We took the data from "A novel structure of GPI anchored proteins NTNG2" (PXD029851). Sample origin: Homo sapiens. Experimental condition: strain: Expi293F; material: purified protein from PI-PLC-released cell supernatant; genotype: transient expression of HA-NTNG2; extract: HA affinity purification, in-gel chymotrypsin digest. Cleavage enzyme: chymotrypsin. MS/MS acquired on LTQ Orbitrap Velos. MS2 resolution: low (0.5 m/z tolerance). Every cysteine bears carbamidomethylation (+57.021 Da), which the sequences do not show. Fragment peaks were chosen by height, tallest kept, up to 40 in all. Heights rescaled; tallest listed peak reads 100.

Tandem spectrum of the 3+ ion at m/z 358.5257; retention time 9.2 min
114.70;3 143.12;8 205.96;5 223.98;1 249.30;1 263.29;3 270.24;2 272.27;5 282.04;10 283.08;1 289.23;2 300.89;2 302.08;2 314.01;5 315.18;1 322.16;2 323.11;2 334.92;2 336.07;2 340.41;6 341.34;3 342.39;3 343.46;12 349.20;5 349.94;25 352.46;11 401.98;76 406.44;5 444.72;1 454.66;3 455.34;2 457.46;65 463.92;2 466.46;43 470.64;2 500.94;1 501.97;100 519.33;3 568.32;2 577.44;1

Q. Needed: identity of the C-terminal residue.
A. F (phenylalanine).

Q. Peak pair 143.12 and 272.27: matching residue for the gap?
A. It works out to 129.15, which fits glutamate (E) (residue mass 129.04).

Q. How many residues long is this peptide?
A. A total of 10 residues.

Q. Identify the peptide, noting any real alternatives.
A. AAEPKAKDPF
Estimated confidence: 99%

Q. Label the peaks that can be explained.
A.
m/z 143.12: b2
m/z 263.29: y2
m/z 272.27: b3
m/z 401.98: y7^2
m/z 406.44: b8^2
m/z 457.46: y8-H2O^2
m/z 466.46: y8^2
m/z 501.97: y9^2

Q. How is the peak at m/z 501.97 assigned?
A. It is y9^2 at m/z 501.97: the last 9 residues (AEPKAKDPF), charge 2+.

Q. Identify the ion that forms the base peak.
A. The signal at m/z 501.97 corresponds to y9^2, namely the last 9 residues (AEPKAKDPF), charge 2+.

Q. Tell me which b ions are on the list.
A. b2, b3 and b8.

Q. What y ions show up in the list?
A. y2, y7, y8 and y9.